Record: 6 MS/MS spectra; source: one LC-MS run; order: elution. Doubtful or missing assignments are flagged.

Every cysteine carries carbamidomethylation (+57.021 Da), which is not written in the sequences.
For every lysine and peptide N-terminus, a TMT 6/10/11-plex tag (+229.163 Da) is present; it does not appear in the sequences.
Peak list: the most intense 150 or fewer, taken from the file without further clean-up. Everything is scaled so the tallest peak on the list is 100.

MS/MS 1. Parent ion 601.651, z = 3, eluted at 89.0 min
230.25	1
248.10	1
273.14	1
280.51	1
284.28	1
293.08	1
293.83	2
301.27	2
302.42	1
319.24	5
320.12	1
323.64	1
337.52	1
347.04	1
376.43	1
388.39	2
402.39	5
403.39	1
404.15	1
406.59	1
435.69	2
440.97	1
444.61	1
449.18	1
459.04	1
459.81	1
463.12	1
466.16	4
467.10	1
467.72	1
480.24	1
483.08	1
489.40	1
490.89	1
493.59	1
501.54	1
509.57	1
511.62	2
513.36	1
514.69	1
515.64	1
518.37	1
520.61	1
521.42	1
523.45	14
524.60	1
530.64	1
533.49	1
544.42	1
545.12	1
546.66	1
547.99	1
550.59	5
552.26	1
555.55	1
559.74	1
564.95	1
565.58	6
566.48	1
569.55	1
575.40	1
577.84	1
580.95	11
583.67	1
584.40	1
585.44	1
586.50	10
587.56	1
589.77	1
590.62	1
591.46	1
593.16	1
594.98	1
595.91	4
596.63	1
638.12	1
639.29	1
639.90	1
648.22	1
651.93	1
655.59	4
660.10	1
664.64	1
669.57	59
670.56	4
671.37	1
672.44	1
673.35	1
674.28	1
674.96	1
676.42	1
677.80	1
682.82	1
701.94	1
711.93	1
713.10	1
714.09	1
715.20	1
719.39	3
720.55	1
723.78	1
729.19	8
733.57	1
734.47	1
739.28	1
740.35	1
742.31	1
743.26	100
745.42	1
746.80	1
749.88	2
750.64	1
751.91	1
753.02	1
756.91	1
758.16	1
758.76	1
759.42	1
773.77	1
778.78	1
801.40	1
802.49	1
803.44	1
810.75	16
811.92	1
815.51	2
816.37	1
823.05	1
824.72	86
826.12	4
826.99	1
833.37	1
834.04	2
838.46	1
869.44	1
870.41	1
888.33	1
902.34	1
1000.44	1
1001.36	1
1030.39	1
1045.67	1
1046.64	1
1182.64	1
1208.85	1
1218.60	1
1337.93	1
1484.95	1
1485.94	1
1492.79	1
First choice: KSELEYEFYH, 99%
Molecular formula: C79[13C]8H125N15[15N]2O24; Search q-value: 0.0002; Organism: Paratrimastix pyriformis
Assigned peaks:
301.27 y2-H2O
319.24 y2
402.39 b3^2+
466.16 y3
467.10 y3 13C
523.45 b5^2+
565.58 y8^2+
669.57 b7^2+
743.26 b8^2+
824.72 b9^2+

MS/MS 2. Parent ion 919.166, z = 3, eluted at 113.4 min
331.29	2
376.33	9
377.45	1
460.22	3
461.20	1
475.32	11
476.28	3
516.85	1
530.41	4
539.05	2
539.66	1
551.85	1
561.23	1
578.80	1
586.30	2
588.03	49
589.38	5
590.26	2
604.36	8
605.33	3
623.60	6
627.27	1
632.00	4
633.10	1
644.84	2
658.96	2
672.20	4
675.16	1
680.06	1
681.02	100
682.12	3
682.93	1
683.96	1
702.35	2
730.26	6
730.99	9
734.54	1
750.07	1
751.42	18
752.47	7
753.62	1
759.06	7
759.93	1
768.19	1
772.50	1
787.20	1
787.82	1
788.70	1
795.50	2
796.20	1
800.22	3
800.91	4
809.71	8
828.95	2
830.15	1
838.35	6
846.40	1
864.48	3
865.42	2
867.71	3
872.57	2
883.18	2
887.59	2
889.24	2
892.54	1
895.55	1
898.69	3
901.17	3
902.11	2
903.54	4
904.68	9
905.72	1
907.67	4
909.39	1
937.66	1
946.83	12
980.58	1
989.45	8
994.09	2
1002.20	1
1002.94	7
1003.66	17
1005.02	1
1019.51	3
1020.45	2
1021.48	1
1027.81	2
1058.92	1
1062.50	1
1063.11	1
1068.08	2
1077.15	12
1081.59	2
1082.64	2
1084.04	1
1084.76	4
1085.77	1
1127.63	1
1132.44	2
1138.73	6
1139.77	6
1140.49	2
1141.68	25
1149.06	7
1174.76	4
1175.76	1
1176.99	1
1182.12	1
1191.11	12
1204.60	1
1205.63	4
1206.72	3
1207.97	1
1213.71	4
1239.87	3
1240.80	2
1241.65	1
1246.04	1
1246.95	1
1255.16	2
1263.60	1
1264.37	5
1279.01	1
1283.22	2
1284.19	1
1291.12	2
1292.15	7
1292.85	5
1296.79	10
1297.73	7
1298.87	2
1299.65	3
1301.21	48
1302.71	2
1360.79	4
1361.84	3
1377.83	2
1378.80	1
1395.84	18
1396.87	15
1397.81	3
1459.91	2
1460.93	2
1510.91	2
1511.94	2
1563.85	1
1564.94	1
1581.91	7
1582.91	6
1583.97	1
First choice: TEELKDADVGTGCGLFEVK, 99%
Molecular formula: C112[13C]12H202N25[15N]3O39S; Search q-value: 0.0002; Organism: Paratrimastix pyriformis
Assigned peaks:
376.33 y1
377.45 y1 13C
460.22 b2
461.20 b2 13C
475.32 y2
476.28 y2 13C
588.03 b6^2+
589.38 b3
590.26 b3 13C
604.36 y3
605.33 y3 13C
681.02 b8^2+
702.35 b4
751.42 y4
752.47 y4 13C
759.06 b10^2+
809.71 b11^2+
864.48 y5
865.42 y5 13C
904.68 y6-NH3
905.72 y6-NH3 13C
946.83 b14^2+
1081.59 y7
1138.73 y8
1174.76 b6
1175.76 b6 13C
1191.11 b18^2+
1239.87 y9
1240.80 y9 13C
1296.79 y10
1297.73 y10 13C
1360.79 b8
1361.84 b8 13C
1395.84 y11
1396.87 y11 13C
1459.91 b9
1460.93 b9 13C
1581.91 y13
1582.91 y13 13C

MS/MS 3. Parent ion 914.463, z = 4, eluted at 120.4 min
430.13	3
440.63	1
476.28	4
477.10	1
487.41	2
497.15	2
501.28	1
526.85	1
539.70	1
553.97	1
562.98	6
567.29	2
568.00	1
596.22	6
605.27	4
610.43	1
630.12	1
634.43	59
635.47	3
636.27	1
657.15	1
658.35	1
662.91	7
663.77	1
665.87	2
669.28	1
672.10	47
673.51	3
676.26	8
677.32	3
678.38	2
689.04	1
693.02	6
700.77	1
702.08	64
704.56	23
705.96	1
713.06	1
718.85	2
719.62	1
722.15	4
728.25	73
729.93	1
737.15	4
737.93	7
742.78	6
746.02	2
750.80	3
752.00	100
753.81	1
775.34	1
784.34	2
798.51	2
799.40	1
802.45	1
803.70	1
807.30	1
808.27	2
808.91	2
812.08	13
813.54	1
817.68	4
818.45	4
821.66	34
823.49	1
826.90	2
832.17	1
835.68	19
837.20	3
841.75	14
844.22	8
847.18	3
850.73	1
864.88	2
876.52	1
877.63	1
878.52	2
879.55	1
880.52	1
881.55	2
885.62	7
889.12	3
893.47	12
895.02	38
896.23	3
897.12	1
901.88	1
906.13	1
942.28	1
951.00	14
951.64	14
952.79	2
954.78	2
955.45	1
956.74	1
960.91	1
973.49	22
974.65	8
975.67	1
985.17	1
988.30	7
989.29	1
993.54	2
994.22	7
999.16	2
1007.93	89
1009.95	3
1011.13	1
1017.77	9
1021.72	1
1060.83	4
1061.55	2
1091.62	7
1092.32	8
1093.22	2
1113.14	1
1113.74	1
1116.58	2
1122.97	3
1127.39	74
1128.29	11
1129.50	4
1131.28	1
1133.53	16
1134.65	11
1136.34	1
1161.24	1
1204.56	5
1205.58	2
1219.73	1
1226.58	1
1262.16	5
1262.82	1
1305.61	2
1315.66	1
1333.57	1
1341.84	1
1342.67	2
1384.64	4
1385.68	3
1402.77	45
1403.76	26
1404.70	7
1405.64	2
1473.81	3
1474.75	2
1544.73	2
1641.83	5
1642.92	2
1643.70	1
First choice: TVALEHPELHCVAVDLPAAPTACPTVAEWDR, 99%
Molecular formula: C158[13C]4H253N42[15N]O49S2; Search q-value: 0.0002; Organism: Paratrimastix pyriformis
Assigned peaks:
476.28 y3
477.10 y3 13C
487.41 y8^2+
567.29 y9^2+
605.27 y4
634.43 b15^3+
672.10 b16^3+
676.26 y5
677.32 y5 13C
702.08 y12^2+
704.56 b17^3+
728.25 b18^3+
752.00 b19^3+
821.66 y15^2+
841.75 b22^3+
893.47 b14^2+ or y24^3+
895.02 b23^3+
951.00 b15^2+
973.49 y8
974.65 y8 13C
1007.93 b16^2+
1017.77 b27^3+
1091.62 b18^2+
1127.39 b19^2+
1133.53 y9
1134.65 y9 13C
1204.56 y10
1205.58 y10 13C
1384.64 y12-H2O
1402.77 y12
1403.76 y12 13C
1473.81 y13
1474.75 y13 13C
1641.83 y15
1642.92 y15 13C

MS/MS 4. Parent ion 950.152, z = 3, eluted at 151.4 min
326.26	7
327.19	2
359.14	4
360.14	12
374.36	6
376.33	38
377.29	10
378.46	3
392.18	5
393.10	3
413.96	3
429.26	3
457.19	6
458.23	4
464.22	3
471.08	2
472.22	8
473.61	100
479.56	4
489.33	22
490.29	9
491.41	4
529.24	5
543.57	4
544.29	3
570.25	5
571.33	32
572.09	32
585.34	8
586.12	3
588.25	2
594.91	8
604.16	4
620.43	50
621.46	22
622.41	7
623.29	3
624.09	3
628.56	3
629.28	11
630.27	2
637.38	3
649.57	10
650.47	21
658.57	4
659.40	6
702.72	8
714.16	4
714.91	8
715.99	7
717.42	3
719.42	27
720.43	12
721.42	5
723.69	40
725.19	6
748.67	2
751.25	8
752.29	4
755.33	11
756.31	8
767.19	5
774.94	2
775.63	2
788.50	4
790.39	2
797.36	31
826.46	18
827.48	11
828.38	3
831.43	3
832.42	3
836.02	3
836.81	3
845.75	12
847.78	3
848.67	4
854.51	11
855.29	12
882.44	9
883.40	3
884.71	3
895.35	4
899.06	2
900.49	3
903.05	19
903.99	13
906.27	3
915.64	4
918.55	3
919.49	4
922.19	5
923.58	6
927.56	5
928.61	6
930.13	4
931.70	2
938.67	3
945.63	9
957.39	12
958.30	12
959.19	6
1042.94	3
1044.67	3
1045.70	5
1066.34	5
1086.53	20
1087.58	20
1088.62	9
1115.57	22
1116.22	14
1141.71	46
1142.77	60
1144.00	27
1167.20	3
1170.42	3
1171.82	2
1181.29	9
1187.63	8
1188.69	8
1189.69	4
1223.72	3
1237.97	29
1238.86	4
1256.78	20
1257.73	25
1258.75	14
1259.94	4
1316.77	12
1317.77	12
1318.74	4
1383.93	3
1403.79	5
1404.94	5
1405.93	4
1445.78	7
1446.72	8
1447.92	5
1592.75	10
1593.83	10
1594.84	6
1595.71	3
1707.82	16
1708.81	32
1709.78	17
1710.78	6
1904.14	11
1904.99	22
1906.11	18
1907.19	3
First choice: ELGPEAMETEEFDPVPEVMIK, 99%
Molecular formula: C121[13C]8H204N24[15N]2O41S2; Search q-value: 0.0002; Organism: Paratrimastix pyriformis
Assigned peaks:
359.14 b1
376.33 y1
377.29 y1 13C
472.22 b2
473.61 y6^2+
489.33 y2
490.29 y2 13C
529.24 b3
571.33 y8^2+
620.43 y3
621.46 y3 13C
702.72 y10^2+
719.42 y4
720.43 y4 13C
723.69 b11^2+
755.33 b5
797.36 b12^2+
826.46 b6
827.48 b6 13C
848.67 y5
854.51 b13^2+
882.44 y13^2+
903.05 b14^2+
927.56 y6-H2O
945.63 y6
957.39 b7
1044.67 y7
1086.53 b8
1141.71 y8
1187.63 b9
1256.78 y9
1316.77 b10
1317.77 b10 13C
1403.79 y10
1404.94 y10 13C
1445.78 b11
1446.72 b11 13C
1592.75 b12
1593.83 b12 13C
1707.82 b13

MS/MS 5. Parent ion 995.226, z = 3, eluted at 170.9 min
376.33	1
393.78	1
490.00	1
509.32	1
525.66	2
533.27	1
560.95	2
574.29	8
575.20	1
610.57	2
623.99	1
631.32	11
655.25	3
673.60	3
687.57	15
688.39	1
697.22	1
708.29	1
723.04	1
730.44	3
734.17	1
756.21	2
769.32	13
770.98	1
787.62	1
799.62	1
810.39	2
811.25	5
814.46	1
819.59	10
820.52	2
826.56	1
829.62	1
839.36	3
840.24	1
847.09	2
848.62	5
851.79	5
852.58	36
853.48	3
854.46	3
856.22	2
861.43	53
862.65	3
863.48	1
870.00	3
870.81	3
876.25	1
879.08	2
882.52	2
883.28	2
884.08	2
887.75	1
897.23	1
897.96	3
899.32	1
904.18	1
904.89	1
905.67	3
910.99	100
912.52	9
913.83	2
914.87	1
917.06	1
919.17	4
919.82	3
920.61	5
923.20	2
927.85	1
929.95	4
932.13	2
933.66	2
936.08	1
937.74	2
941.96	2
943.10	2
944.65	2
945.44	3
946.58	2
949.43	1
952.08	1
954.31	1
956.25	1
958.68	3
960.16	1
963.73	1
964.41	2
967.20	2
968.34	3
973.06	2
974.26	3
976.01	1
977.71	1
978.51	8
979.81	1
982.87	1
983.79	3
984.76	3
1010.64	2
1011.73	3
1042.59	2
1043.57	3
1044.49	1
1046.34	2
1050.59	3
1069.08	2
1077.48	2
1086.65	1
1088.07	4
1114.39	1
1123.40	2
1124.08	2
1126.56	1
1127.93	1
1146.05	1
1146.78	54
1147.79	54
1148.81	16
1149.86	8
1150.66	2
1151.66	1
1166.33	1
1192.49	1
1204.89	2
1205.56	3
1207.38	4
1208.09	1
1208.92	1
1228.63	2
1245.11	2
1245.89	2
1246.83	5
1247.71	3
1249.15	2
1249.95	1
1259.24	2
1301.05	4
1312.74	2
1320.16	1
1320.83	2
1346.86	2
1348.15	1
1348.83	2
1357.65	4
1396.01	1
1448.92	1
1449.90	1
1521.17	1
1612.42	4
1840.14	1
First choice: YFDNIQHILYTTVPAPLQAALLPR, 99%
Molecular formula: C138[13C]4H220N33[15N]O36; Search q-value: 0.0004; Organism: Paratrimastix pyriformis
Assigned peaks:
574.29 b7^2+ or y11^2+
631.32 b8^2+
655.25 b3
687.57 b9^2+
769.32 b4
819.59 b11^2+
861.43 b12-H2O^2+ or b12-NH3^2+
870.00 b12^2+
882.52 b5
919.17 y17^2+
968.34 b14^2+
1146.78 y11
1147.79 b7
1148.81 b7 13C
1245.89 y12
1346.86 y13

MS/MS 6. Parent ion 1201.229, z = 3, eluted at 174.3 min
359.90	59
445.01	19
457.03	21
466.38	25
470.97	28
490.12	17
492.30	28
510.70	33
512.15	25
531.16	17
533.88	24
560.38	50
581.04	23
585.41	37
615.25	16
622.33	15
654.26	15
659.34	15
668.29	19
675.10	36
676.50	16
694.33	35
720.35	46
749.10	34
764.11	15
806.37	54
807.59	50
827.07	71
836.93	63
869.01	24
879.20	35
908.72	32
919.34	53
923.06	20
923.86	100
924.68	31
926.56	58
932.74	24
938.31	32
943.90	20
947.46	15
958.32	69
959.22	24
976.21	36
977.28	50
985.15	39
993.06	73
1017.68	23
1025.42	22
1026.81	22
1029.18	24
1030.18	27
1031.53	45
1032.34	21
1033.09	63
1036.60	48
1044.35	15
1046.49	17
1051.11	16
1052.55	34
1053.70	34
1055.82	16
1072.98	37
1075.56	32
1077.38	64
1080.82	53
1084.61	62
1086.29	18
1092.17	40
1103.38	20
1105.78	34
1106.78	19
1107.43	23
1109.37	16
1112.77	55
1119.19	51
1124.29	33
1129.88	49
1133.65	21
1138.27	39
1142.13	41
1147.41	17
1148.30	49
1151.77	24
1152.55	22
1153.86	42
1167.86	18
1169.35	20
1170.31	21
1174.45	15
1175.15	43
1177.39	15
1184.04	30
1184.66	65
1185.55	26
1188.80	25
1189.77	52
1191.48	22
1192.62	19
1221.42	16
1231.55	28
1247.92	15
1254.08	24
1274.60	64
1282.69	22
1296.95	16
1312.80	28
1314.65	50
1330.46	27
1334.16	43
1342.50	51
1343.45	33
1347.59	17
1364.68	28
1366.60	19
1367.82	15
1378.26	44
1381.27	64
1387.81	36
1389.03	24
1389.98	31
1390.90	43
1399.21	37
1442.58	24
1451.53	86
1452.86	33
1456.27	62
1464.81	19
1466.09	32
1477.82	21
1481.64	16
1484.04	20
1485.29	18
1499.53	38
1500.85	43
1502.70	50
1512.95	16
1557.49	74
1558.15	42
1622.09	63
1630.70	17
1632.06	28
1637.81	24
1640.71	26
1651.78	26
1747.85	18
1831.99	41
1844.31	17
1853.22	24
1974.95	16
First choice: NVAATMDVDQLIEDTSSMNM(ox)LTGLMDAEANR, 70%; else NVAATMDVDQLIEDTSSM(ox)NMLTGLMDAEANR, 25%
The peaks do not settle the modification site.
Organism: Paratrimastix pyriformis
Assigned peaks (best match):
359.90 y3
560.38 y5
585.41 b4
668.29 b5-H2O
675.10 y6
806.37 y7
879.20 y16^2+
919.34 y8
923.86 b15^2+
976.21 y9
1031.53 b8
1032.34 b8 13C
1077.38 y10
1254.08 b21-H2O^2+
1274.60 b10
1342.50 b23^2+
1387.81 b11
1451.53 y13
1500.85 b12
1557.49 b27^2+
1622.09 b28^2+

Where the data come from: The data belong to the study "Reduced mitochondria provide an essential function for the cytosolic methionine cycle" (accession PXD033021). Sample species: Paratrimastix pyriformis. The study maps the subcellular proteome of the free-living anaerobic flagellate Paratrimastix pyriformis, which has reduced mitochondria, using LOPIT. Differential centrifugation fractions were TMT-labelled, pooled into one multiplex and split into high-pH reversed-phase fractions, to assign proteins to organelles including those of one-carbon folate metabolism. Experimental condition: material: cells; tmt channels: differential centrifugation subcellular fractions (LOPIT). Digestion: trypsin. Recorded with CID fragmentation (instrument: Orbitrap Fusion). The fragment scans are low resolution (about ±0.5 m/z).